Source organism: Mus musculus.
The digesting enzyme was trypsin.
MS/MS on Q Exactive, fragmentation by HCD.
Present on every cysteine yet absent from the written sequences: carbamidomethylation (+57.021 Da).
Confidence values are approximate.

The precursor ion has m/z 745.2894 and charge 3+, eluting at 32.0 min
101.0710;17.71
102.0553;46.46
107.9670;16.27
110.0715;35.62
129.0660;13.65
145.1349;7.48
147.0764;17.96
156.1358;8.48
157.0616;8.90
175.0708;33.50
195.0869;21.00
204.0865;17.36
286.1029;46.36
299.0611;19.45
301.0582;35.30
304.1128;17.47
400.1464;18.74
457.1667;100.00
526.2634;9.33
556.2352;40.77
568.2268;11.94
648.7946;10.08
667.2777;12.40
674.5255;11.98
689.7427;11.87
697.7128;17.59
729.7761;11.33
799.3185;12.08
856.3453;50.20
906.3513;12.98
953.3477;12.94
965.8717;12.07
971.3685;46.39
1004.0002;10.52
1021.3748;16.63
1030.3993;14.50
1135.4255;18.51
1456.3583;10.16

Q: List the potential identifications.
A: SSEMARDEDGGQDGDQVGHED (confidence 0.99)

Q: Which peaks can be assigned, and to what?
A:
400.15  y3
457.17  y4
556.24  y5
799.32  y7
856.35  y8
971.37  y9
965.87  y18^2
1030.40  y19^2
175.07  b2
304.11  b3
906.35  b8
1021.37  b9
1135.43  b11
568.23  b11^2
667.28  y6-17
953.35  y9-18
157.06  b2-18
286.10  b3-18
147.08  a2
195.09  int. GH
101.07  Imm-Q
102.06  Imm-E
110.07  Imm-H

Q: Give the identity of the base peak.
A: The peak at m/z 457.1667 is the ion y4, which here means the last 4 residues (GHED), charge 1+.

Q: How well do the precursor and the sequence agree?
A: We calculate m/z 745.2893, so the error is +0.1 ppm.

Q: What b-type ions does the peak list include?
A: b2, b3, b8, b9 and b11.

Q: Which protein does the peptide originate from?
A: Proenkephalin-B (Pdyn, O35417), residues 177 to 197.